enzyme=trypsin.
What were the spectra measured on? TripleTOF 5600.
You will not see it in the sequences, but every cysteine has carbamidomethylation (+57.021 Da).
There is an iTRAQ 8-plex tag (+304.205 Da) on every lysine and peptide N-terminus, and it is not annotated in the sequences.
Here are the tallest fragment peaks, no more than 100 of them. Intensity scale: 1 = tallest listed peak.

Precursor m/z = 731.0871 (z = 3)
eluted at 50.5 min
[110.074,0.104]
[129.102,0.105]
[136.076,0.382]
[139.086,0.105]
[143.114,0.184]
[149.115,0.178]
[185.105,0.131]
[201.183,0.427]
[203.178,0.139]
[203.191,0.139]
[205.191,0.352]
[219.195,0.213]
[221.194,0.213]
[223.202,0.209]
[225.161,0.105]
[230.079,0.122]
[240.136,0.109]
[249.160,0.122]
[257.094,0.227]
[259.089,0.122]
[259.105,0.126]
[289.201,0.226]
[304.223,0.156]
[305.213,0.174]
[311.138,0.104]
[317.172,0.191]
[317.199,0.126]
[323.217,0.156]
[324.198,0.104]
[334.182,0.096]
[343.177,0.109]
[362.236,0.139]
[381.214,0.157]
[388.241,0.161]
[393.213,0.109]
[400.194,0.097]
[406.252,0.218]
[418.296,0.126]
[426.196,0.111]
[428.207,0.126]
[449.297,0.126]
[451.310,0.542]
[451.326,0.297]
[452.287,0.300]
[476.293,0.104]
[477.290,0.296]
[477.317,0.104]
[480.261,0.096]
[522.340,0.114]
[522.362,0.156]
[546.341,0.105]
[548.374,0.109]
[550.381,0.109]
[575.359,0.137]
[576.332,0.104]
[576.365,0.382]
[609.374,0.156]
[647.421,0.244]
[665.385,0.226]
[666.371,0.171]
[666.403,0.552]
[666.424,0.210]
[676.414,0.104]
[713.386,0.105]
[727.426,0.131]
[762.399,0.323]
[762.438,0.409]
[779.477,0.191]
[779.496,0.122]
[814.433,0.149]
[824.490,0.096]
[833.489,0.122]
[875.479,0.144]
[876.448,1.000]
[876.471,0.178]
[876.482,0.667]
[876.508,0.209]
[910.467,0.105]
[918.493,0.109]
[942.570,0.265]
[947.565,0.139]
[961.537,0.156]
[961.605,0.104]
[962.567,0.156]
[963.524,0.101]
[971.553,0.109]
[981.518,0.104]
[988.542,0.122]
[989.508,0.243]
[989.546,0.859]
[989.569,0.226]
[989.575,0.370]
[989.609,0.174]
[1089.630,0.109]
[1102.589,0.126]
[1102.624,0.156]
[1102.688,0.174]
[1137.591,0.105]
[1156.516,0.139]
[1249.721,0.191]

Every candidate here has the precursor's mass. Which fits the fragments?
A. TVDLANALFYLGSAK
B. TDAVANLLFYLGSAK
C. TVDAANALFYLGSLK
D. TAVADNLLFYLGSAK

TAVADNLLFYLGSAK, candidate D. Matched b and y ions: 9 for A, 11 for B, 3 for C and 13 for D.

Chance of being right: 99%
Fragment assignments: imm. Y at 136.076, tag ion at 305.213, a2 at 449.297, y1 at 451.310, b2 at 477.290, y2 at 522.362, a3 at 548.374, b3 at 576.365, y4 at 666.403, b5 at 762.438, y5 at 779.496, b6 at 876.471, y6 at 942.570, b7-H2O at 971.553, b7 at 989.546, y7 at 1089.630, b8 at 1102.624, b9 at 1249.721